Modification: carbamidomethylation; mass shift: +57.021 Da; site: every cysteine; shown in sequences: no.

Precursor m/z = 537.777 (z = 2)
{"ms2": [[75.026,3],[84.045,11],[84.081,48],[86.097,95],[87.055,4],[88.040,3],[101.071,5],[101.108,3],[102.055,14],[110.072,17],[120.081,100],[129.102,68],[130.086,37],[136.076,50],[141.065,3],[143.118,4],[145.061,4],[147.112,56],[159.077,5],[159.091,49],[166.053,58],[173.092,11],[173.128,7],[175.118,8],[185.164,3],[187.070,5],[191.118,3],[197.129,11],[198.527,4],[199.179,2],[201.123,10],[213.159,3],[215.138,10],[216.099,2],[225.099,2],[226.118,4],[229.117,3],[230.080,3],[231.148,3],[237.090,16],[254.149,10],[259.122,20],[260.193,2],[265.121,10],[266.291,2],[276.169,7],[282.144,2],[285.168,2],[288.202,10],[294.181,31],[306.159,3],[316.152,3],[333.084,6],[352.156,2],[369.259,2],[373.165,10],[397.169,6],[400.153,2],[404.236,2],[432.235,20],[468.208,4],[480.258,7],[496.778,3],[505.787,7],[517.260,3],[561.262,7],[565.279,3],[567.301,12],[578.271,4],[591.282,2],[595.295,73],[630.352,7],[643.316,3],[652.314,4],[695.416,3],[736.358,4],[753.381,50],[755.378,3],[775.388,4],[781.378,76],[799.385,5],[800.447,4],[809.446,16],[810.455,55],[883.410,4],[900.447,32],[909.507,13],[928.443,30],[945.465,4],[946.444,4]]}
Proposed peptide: RQFYWFK - 0.95
Chemical formula: C55H71N13O10 | Explained intensity: 58% | Bonds covered: 5 of 6 | Protein's organism: Sordaria macrospora
Interpreted peaks: 84.05 [Q-NH3 immonium] | 84.08 [K-NH3 immonium] | 101.07 [Q immonium] | 101.11 [K immonium] | 120.08 [F immonium] | 129.10 [y1-H2O] | 130.09 [y1-NH3] | 136.08 [Y immonium] | 147.11 [y1] | 159.09 [W immonium] | 276.17 [y2-H2O] | 285.17 [b2] | 294.18 [y2] | 404.24 [a3] | 432.24 [b3] | 480.26 [y3] | 567.30 [a4] | 578.27 [b4-NH3] | 595.30 [b4] | 643.32 [y4] | 753.38 [a5] | 781.38 [b5] | 900.45 [a6] | 928.44 [b6]

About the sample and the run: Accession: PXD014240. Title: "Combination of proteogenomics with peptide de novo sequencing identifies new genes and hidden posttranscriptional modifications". This one is from Sordaria macrospora. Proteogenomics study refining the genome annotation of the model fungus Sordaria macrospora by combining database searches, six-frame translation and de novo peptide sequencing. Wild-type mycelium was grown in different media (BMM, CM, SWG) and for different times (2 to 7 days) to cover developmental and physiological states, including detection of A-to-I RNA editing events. Recorded for this sample: strain: R19027 (wild type); genotype: wild type; genome: PRJNA391581; material: mycelium; time: 7 days; medium: BMM liquid medium; method: trypsin digestion, pH 8. Protease: trypsin.